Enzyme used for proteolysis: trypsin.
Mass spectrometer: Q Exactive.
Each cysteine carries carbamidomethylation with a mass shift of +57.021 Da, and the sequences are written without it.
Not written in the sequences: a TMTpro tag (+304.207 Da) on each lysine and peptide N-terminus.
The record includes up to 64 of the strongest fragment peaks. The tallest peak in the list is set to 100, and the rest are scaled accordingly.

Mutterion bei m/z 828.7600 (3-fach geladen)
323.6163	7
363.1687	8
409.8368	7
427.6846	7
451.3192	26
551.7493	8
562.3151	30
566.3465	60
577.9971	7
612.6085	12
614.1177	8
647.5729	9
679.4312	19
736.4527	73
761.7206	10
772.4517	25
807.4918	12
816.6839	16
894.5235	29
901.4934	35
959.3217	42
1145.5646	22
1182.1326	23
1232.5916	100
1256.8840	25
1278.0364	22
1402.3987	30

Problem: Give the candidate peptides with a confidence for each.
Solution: QEPLEEDSPSSSSAGLDK - 0.99

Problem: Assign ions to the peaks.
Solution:
451.3192  y1
562.3151  b2
566.3465  y2
679.4312  y3
736.4527  y4
772.4517  b4
807.4918  y5
894.5235  y6
901.4934  b5
1145.5646  b7
1232.5916  b8

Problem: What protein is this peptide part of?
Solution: Fos-related antigen 2 (FOSL2, P15408), residues 223 to 240.

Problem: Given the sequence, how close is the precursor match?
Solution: The calculated m/z comes out at 828.7581, for an error of +2.3 ppm.

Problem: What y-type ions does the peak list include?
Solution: y1, y2, y3, y4, y5 and y6.

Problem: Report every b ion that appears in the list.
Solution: b2, b4, b5, b7 and b8.